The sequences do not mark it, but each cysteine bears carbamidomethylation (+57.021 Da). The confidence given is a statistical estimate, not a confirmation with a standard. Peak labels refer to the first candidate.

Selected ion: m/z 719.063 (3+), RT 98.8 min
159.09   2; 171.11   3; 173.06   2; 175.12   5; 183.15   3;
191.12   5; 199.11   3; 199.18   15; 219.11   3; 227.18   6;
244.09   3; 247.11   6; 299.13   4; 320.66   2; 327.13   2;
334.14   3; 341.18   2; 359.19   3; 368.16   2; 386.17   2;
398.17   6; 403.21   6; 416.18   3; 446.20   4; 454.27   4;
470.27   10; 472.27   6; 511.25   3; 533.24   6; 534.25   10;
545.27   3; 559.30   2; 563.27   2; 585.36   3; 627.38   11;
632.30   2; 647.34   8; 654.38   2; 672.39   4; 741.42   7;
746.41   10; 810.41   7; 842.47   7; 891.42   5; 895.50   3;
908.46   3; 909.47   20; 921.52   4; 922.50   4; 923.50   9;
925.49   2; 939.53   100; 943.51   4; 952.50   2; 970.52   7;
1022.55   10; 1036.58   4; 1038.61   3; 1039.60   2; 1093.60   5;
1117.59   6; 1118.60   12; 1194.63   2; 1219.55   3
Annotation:
y1 +R 175.12
y5 627.38
y6 +N 741.42
y7 +T 842.47
y8 +P 939.53
y8(2+) 470.27
b2 +LI 227.18
b5 +SSA 472.27
b6 +I 585.36
b7 +S 672.39
b10 +PSN 970.52
b11 +F 1117.59
y8-H2O 921.52
y8-NH3 922.50
b5-H2O 454.27
b7-H2O 654.38
a2 199.18
PT-CO internal 171.11
PT internal 199.11
PSN internal 299.13
ISSA internal 359.19
PSNF internal 446.20
PSNFV internal 545.27
Best hit: LISSAISPSNFVPTNPELLR (confidence 0.99)
PTMs: none | Monoisotopic mass: 2154.1685 Da | From protein: Class I poly(R)-hydroxyalkanoic acid synthase (phaC, A0ABX6EGK6) | Residues: 246-265 | Measured neutral mass: 2154.167 Da | Residues the ladder does not order: S3-A5, P8-N10, P16-L19
Likely also present: DGATALYVLMPMR, 2+, precursor 719.37. Ions: b2 173.06, b3 244.09, y3 403.21, b5 416.18, y4 534.25, y5 647.34, y6 746.41, y7 909.47, y8 1022.55, y9 1093.60, y10 1194.63

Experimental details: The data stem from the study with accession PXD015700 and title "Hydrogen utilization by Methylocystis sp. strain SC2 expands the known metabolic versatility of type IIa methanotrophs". The biological source of the sample is Methylocystis hydrogenophila. The sample was digested using trypsin. Measurements were performed with Q Exactive as the instrument.